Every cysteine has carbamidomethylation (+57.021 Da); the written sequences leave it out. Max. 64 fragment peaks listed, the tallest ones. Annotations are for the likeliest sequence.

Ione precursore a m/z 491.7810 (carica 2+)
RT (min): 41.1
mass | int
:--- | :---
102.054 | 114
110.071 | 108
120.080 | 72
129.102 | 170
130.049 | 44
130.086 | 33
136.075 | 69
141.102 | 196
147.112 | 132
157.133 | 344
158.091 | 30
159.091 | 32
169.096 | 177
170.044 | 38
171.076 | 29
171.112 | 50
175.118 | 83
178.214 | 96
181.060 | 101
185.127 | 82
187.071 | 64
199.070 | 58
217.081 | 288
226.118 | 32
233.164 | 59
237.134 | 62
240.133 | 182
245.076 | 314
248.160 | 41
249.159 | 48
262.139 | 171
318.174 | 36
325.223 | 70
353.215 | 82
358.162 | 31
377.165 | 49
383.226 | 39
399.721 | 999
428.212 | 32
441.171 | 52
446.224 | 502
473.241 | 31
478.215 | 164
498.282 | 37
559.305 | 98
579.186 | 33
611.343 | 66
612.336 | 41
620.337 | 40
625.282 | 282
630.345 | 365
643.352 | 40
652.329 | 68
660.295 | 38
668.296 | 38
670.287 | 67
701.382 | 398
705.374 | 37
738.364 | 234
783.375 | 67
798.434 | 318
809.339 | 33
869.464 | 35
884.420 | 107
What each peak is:
129.102  y(1)-H2O
130.086  y(1)-NH3
141.102  internal PA-CO
147.112  y(1)
157.133  a(2)
169.096  internal PA
185.127  b(2)
240.133  internal PAA
262.139  y(2)
325.223  a(4)
353.215  b(4)
399.721  y(8)^2
428.212  y(4)-H2O
446.224  y(4)
559.305  y(5)
612.336  y(6)-H2O
630.345  y(6)
701.382  y(7)
798.434  y(8)
Leading candidate: AIPAALPSDK
Assignment confidence: 99%
Mods: none; Chemical formula: C44H75N11O14; Calculated monoisotopic mass: 981.5495 Da; Precursor mass error: -2.1 ppm; Bonds covered: 7 of 9; Species: Homo sapiens; Measured neutral mass: 981.547 Da

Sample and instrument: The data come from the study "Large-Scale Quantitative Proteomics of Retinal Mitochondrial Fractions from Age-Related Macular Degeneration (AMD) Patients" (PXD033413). The sample comes from Homo sapiens. Sample conditions: material: retinal pigment epithelium, organelle-enriched fraction; clinical group: early AMD (Minnesota Grading System stage 2). Enzyme: trypsin. Instrument = Orbitrap Fusion Lumos.